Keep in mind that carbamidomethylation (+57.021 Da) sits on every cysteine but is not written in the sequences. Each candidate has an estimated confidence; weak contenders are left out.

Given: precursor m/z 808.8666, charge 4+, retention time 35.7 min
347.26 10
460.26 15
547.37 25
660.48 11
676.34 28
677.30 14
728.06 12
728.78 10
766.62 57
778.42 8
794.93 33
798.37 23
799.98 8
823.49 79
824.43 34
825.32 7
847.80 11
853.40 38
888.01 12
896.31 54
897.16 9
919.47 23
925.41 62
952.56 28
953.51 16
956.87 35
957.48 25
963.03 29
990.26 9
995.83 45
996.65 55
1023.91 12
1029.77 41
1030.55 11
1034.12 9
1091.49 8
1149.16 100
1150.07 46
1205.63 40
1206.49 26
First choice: KEWLSNRDEDQDEEEYDDIFESLVTK
Certainty: firm, 99%
Also possible: none
Error: +0.2 ppm
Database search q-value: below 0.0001
Matched peaks:
347.26  y3
460.26  y4
547.37  y5
676.34  y6
677.30  y6 isotope
728.06  b17+++
766.62  b18+++
823.49  y7
824.43  y7 isotope
853.40  b20+++
888.01  b14++
896.31  b21+++
925.41  b22+++
952.56  b15++
963.03  b23+++
995.83  b24+++
1034.12  b16++
1091.49  b17++
1149.16  b18++
1205.63  b19++

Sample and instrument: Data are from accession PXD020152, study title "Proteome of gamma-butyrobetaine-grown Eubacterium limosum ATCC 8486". The sample was prepared from Eubacterium limosum. Experimental condition: strain: ATCC 8486; genome: CP019962.1; material: cells; treatment: gamma-butyrobetaine as growth substrate; dose: 50 mM; medium: defined anaerobic low salt medium. Protease used: trypsin. Tandem mass spectra were obtained on Orbitrap Fusion. MS2 resolution: low (0.5 m/z tolerance).